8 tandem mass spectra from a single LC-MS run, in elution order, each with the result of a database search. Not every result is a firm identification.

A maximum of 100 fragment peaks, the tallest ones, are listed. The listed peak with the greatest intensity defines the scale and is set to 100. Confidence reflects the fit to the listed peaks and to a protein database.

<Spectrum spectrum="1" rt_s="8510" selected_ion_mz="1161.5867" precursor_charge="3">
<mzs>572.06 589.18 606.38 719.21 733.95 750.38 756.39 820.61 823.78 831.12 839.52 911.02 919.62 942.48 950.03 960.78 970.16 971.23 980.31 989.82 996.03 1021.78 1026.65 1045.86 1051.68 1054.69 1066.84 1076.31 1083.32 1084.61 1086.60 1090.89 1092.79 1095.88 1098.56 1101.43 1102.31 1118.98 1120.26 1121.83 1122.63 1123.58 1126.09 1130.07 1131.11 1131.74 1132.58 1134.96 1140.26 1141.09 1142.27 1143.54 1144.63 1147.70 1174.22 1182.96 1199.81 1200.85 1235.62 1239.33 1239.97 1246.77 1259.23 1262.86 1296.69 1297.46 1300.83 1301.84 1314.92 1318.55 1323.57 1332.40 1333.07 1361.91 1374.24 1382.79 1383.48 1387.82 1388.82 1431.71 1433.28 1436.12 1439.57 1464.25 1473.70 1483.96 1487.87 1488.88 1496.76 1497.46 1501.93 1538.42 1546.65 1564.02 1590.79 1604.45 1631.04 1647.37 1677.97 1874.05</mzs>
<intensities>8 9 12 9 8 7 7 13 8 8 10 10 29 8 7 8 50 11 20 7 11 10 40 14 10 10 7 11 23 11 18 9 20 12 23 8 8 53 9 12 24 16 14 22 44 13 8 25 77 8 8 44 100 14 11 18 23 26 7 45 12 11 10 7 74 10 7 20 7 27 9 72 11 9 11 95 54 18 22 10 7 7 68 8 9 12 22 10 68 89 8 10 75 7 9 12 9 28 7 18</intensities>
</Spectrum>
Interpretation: [Carbamyl]-M[Oxidation]NSVDLTADLQALLTC[Carbamidomethyl]PNVRHNLSAAQLTEK (0.70)
What each peak is:
* 1382.79 = y_25^2+
* 1497.46 = b_27^2+
* 1546.65 = y_28^2+
* 1296.69 = y_23^2+
* 1332.40 = y_24^2+
* 1439.57 = y_26^2+
* 1496.76 = y_27^2+
* 1118.98 = y_20^2+
* 970.16 = y_17^2+
* 1239.33 = y_22^2+
* 1026.65 = y_18^2+
* 919.62 = y_16^2+
* 1318.55 = b_12 or b_23^2+
* 1098.56 = y_30^3+
* 1083.32 = y_19^2+
* 1388.82 = b_25-H2O^2+
* 1182.96 = y_21^2+
* 1604.45 = b_29^2+
* 606.38 = b_5 or y_11^2+
* 1431.71 = b_13
* 839.52 = y_15^2+
* 589.18 = b_5-NH3
* 719.21 = b_6
* 823.78 = b_15^2+
* 733.95 = y_13^2+
* 942.48 = y_9-H2O
* 1101.43 = b_10-H2O
* 1677.97 = y_15
* 1433.28 = b_26^2+

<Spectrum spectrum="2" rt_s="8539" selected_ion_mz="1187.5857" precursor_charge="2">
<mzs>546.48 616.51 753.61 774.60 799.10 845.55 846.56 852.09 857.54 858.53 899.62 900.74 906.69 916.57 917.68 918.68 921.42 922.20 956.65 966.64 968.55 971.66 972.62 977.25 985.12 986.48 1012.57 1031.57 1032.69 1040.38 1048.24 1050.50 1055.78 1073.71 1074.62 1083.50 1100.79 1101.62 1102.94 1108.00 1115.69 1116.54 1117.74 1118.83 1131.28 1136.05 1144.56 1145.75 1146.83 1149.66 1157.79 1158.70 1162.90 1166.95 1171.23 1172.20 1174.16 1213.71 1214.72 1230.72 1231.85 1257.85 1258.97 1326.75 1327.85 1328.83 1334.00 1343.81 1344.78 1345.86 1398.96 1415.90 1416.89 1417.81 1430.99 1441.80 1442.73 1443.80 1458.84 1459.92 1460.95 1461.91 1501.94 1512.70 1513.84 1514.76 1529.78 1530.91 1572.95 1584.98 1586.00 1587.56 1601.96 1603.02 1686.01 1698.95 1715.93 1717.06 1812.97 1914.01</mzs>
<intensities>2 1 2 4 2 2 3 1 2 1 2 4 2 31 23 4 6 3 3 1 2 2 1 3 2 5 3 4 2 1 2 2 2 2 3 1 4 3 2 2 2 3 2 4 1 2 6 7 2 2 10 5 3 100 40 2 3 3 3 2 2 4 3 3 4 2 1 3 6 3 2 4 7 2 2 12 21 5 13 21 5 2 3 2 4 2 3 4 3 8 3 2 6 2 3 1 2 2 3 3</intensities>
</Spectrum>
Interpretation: [Carbamyl]-TMEERLANEILDAANNTGAAVK (0.85)
Error: -1.1 ppm
What each peak is:
* 916.57 = y_10
* 917.68 = y_10 iso1
* 1458.84 = b_12
* 1441.80 = b_12-NH3
* 1144.56 = y_12
* 1031.57 = y_11
* 774.60 = y_8
* 1257.85 = y_13
* 1213.71 = b_10-NH3
* 1326.75 = b_11-NH3
* 846.56 = a_7
* 1529.78 = b_13
* 1258.97 = y_13 iso1
* 1214.72 = b_10-NH3 iso1
* 1343.81 = b_11
* 971.66 = b_8-NH3
* 857.54 = b_7-NH3
* 1032.69 = y_11 iso1
* 858.53 = b_7-NH3 iso1
* 972.62 = b_8-NH3 iso1

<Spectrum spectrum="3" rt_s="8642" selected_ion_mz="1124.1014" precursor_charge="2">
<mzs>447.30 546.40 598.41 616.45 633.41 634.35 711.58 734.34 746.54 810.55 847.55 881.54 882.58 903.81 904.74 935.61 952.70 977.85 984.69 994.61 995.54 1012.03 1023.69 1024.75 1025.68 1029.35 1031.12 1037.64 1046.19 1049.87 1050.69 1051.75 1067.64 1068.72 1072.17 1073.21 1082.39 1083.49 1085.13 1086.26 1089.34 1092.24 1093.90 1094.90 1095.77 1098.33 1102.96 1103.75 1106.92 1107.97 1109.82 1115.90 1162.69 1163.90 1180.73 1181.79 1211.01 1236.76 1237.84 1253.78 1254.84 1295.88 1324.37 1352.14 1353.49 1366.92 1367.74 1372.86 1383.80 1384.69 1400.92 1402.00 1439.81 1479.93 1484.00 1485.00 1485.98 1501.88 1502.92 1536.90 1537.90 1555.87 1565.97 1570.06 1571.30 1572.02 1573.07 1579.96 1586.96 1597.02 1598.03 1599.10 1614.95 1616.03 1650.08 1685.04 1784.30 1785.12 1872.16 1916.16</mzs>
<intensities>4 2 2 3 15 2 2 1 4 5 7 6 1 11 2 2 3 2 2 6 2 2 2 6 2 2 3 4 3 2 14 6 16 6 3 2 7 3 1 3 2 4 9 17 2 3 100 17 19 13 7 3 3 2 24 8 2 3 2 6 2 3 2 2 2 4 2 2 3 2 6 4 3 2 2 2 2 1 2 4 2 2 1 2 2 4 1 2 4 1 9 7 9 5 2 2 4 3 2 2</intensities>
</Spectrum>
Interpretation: [Carbamyl]-GLVERIGIADSVFTISVNGEK (0.70)
What each peak is:
* 1180.73 = y_11
* 1067.64 = b_10
* 633.41 = y_6
* 1050.69 = b_10-NH3
* 903.81 = y_17^2+
* 1614.95 = b_15
* 1598.03 = b_15-NH3
* 1181.79 = y_11 iso1
* 1599.10 = b_15-NH3 iso1
* 847.55 = y_8
* 1051.75 = b_10-NH3 iso1
* 994.61 = y_9
* 1068.72 = b_10 iso1
* 1400.92 = b_13
* 881.54 = b_8
* 1253.78 = b_12
* 1616.03 = b_15 iso1
* 1402.00 = b_13 iso1
* 746.54 = y_7
* 1586.96 = a_15
* 447.30 = y_4
* 1536.90 = y_15
* 1236.76 = b_12-NH3
* 616.45 = y_6-NH3
* 1383.80 = b_13-NH3
* 952.70 = b_9
* 1162.69 = y_11-H2O
* 1295.88 = y_12
* 546.40 = y_5
* 634.35 = y_6 iso1
* 1685.04 = b_16-NH3
* 598.41 = b_5
* 711.58 = b_6
* 1237.84 = b_12-NH3 iso1
* 935.61 = b_9-NH3
* 1485.00 = b_14-NH3
* 995.54 = y_9 iso1
* 1384.69 = b_13-NH3 iso1
* 1372.86 = a_13
* 1254.84 = b_12 iso1
* 1537.90 = y_15 iso1
* 1485.98 = b_14-NH3 iso1
* 1502.92 = b_14 iso1
* 882.58 = b_8 iso1
* 1501.88 = b_14

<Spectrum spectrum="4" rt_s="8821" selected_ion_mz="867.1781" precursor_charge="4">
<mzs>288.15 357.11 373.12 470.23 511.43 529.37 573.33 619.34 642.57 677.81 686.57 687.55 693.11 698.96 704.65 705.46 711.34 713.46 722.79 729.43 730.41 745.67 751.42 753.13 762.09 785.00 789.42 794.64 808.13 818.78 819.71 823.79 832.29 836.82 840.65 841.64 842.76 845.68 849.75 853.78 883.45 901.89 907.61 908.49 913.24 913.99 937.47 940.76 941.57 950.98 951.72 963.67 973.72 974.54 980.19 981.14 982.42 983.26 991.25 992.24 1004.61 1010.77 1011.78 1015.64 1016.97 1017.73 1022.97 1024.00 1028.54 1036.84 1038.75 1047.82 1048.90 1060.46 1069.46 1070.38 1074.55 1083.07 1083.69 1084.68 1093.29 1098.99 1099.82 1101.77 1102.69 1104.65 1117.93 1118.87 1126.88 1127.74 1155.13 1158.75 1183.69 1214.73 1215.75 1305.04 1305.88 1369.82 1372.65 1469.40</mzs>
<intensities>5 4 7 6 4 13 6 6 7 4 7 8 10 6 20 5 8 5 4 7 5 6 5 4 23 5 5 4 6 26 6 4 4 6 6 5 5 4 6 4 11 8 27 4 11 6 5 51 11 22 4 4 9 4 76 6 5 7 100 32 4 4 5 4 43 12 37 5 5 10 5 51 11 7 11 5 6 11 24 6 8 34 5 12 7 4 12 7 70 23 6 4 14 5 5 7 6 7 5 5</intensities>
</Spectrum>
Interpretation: ATDLQSIQDEISALTDEIDGISNRTE[Carbamidomethyl]FNGKK (0.50) / ATDLQSIQDEISALTDEIDGISNRTEFNGK[Carbamidomethyl]K (0.15)
The site of the modification is ambiguous.
What each peak is under the best match:
* 991.25 = y_17^2+
* 980.19 = y_26^3+
* 1126.88 = y_20^2+
* 940.76 = y_16^2+
* 1047.82 = y_18^2+
* 1022.97 = y_27^3+
* 1098.99 = y_29^3+
* 818.78 = y_14^2+
* 762.09 = y_13^2+
* 950.98 = y_25^3+
* 704.65 = y_12^2+
* 529.37 = b_5
* 1083.07 = y_19^2+
* 913.24 = y_24^3+
* 1036.84 = y_8
* 711.34 = b_7-H2O
* 729.43 = b_7
* 1372.65 = b_13
* 288.15 = b_3
* 1469.40 = y_26^2+
* 1214.73 = b_11

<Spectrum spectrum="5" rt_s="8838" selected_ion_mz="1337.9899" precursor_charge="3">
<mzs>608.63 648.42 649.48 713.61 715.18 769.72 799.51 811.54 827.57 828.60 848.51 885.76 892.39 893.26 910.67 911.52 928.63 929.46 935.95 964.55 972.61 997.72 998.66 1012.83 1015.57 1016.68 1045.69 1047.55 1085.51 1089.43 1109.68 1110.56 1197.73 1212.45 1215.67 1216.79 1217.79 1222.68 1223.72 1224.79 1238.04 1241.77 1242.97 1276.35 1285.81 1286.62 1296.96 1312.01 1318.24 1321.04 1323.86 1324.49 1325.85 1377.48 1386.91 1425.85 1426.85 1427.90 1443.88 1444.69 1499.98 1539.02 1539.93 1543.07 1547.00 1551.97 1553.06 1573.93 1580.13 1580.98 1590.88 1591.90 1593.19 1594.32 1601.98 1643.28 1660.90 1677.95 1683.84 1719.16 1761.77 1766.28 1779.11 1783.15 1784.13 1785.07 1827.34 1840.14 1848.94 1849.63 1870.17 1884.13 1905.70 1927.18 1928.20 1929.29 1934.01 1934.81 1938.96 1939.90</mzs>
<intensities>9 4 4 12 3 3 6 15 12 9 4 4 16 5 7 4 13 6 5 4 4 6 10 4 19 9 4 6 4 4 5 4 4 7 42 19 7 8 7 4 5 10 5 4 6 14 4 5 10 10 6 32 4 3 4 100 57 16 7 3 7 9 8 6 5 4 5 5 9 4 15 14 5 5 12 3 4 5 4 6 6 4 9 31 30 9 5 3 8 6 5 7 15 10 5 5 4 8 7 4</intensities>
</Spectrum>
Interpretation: [Carbamyl]-LAGTERGVTSPETTFSTC[Carbamidomethyl]FGSPFLPLPAHVYAEMLGK (0.85)
Error: -1.7 ppm
What each peak is:
* 1425.85 = y_13
* 1426.85 = y_13 iso1
* 1215.67 = y_11
* 1783.15 = y_16 or b_33^2+
* 1216.79 = y_11 iso1
* 1015.57 = b_10
* 892.39 = y_16^2+
* 811.54 = y_7
* 1590.88 = b_15
* 1591.90 = b_15 iso1
* 928.63 = b_9
* 827.57 = b_8
* 713.61 = y_13^2+ or b_14-H2O^2+
* 1927.18 = y_18
* 1241.77 = b_12
* 998.66 = b_10-NH3
* 1539.02 = y_14
* 1779.11 = b_17
* 1016.68 = b_10 iso1
* 608.63 = y_11^2+
* 1539.93 = y_14 iso1
* 1443.88 = b_14
* 1938.96 = b_18
* 929.46 = b_9 iso1
* 997.72 = b_10-H2O
* 1870.17 = y_17
* 1928.20 = y_18 iso1
* 1677.95 = b_16
* 1197.73 = y_11-H2O
* 1939.90 = b_18 iso1
* 1660.90 = b_16-NH3
* 1551.97 = b_29^2+
* 648.42 = y_6
* 1444.69 = b_14 iso1

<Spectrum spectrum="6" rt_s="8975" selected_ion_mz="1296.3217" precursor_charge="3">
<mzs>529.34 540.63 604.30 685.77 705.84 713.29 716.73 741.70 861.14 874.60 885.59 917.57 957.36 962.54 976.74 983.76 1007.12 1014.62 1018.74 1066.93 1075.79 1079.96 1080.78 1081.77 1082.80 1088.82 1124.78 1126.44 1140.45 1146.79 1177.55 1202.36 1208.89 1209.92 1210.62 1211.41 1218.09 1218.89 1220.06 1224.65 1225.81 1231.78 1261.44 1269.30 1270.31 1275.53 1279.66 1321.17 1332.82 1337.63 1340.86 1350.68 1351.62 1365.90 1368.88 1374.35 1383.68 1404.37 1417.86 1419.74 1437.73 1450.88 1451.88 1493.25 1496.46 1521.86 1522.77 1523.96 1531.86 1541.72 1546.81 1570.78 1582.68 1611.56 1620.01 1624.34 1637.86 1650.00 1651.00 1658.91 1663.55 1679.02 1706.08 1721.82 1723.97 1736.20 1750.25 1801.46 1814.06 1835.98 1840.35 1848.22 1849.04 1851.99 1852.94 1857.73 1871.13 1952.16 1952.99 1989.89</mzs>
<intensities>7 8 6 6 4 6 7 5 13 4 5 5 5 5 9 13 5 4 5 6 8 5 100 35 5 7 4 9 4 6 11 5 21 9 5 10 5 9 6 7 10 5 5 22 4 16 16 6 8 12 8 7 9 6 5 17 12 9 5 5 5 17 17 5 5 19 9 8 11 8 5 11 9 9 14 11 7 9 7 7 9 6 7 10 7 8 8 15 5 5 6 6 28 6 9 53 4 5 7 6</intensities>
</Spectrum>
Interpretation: EMSEFTK[Carbamyl]NNILSQASQAMLAQANQQPQNVLQLLR (0.40) / [Carbamyl]-EMSEFTKNNILSQASQAMLAQANQQPQNVLQLLR (0.30)
The site of the modification is ambiguous.
What each peak is under the best match:
* 1080.78 = y_9
* 1081.77 = y_9 iso1
* 1269.30 = y_23^2+
* 1208.89 = y_10
* 1521.86 = y_13
* 1451.88 = y_12 iso1
* 1450.88 = y_12
* 861.14 = y_15^2+
* 983.76 = y_8
* 1225.81 = y_22^2+
* 1404.37 = b_25^2+
* 1126.44 = y_20^2+
* 1650.00 = y_14
* 1522.77 = y_13 iso1
* 1209.92 = y_10 iso1
* 1332.82 = b_11-H2O
* 529.34 = y_4
* 1651.00 = y_14 iso1
* 1350.68 = b_11
* 1723.97 = b_15
* 1851.99 = b_16
* 1496.46 = y_27^2+
* 1814.06 = y_32^2+
* 1419.74 = b_12-H2O
* 741.70 = y_6
* 1437.73 = b_12

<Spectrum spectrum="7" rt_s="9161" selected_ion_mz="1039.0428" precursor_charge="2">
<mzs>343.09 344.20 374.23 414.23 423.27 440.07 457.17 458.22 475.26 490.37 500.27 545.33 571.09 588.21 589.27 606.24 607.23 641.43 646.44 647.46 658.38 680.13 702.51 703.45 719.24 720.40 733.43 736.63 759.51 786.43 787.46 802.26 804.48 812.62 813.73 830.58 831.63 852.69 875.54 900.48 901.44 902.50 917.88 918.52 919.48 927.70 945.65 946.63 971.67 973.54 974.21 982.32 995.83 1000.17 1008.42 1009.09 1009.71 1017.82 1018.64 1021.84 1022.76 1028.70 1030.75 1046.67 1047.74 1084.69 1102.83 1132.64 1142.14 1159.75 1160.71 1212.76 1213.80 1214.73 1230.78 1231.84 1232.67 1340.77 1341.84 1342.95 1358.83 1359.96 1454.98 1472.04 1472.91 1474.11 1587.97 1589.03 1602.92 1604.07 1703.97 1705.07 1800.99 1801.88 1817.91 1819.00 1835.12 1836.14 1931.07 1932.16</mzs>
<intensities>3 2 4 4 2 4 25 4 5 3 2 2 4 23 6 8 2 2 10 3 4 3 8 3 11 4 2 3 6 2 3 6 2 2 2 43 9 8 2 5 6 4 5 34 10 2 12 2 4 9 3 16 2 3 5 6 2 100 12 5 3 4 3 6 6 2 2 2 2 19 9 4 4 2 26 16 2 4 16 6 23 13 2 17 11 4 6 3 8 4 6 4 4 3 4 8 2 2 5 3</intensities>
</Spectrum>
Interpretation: [Carbamyl]-AQMTMIQAITDALRTELK (0.85)
Error: +0.1 ppm
What each peak is:
* 830.58 = y_7
* 918.52 = b_8
* 1230.78 = y_11
* 457.17 = b_4-H2O
* 588.21 = b_5-H2O
* 1358.83 = y_12
* 1159.75 = y_10
* 1472.04 = y_13
* 982.32 = y_17^2+
* 1341.84 = y_12-NH3
* 1231.84 = y_11 iso1
* 1359.96 = y_12 iso1
* 945.65 = y_8
* 1472.91 = y_13 iso1
* 719.24 = b_6
* 919.48 = b_8 iso1
* 646.44 = y_5
* 831.63 = y_7 iso1
* 1160.71 = y_10 iso1
* 702.51 = b_6-NH3
* 852.69 = y_15^2+
* 606.24 = b_5
* 1602.92 = y_14
* 1703.97 = y_15
* 901.44 = b_8-NH3
* 1342.95 = y_12-NH3 iso1
* 1046.67 = y_9
* 759.51 = y_6
* 1587.97 = b_14
* 475.26 = b_4
* 1931.07 = b_17
* 900.48 = b_8-H2O
* 1213.80 = y_11-NH3
* 1817.91 = b_16
* 1340.77 = y_12-H2O
* 1604.07 = y_14 iso1
* 1705.07 = y_15 iso1
* 1212.76 = y_11-H2O
* 1028.70 = y_9-H2O
* 374.23 = b_3
* 1800.99 = b_16-NH3
* 720.40 = b_6 iso1
* 902.50 = b_8-NH3 iso1
* 490.37 = y_4
* 736.63 = y_13^2+
* 1801.88 = b_16-NH3 iso1
* 647.46 = y_5 iso1
* 1589.03 = b_14 iso1
* 1932.16 = b_17 iso1
* 703.45 = b_6-NH3 iso1
* 680.13 = y_12^2+
* 812.62 = y_7-H2O
* 1835.12 = y_16
* 1132.64 = b_10
* 607.23 = b_5 iso1
* 946.63 = y_8 iso1
* 1214.73 = y_11-NH3 iso1
* 1454.98 = y_13-NH3
* 1836.14 = y_16 iso1

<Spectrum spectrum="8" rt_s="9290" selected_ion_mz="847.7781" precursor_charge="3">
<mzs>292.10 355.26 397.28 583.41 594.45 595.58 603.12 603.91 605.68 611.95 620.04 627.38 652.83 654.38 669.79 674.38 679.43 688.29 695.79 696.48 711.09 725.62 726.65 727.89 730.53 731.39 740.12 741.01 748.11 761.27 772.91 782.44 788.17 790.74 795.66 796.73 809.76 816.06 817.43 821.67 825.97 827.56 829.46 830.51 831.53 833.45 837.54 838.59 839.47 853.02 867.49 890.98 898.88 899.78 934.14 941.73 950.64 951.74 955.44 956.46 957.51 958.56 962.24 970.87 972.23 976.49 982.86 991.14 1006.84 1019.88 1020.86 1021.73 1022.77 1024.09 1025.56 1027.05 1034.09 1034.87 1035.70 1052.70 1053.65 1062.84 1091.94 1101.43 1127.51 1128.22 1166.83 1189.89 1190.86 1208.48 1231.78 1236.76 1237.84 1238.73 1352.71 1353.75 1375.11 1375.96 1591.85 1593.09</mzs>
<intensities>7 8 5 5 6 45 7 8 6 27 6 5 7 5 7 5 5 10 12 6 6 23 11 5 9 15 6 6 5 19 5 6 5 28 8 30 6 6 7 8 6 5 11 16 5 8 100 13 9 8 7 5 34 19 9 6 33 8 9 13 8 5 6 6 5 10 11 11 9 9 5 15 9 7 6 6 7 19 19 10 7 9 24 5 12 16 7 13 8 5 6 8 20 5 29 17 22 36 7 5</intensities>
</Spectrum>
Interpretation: [Carbamyl]-IVWHFDDPLADPAAIPLYFVAK (0.70)
What each peak is:
* 837.54 = y_7
* 595.58 = y_11^2+
* 1375.96 = y_13
* 950.64 = y_8
* 796.73 = b_14^2+
* 1352.71 = b_11
* 725.62 = b_12^2+
* 1237.84 = b_10
* 761.27 = b_13^2+
* 1353.75 = b_11 iso1
* 1021.73 = y_9
* 956.46 = b_7
* 838.59 = y_7 iso1
* 1189.89 = y_11
* 688.29 = y_13^2+
* 1022.77 = y_9 iso1
* 1190.86 = y_11 iso1
* 853.02 = b_15^2+
* 951.74 = y_8 iso1
* 957.51 = b_7 iso1
* 1591.85 = b_14
* 1025.56 = a_8
* 1238.73 = b_10 iso1
* 627.38 = y_5

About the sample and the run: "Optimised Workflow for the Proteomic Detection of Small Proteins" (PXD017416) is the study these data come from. The sample was prepared from Bacillus subtilis subsp. subtilis str. 168. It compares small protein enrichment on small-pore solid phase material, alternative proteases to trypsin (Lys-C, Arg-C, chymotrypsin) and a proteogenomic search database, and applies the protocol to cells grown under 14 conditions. Sample conditions: strain: 168 trp+; material: cells; extract: Lys-C digest; method: LTQ Orbitrap Elite, CID. Protease: trypsin. Fragmentation used: CID. Low-resolution MS/MS; allow 0.5 m/z on fragment masses.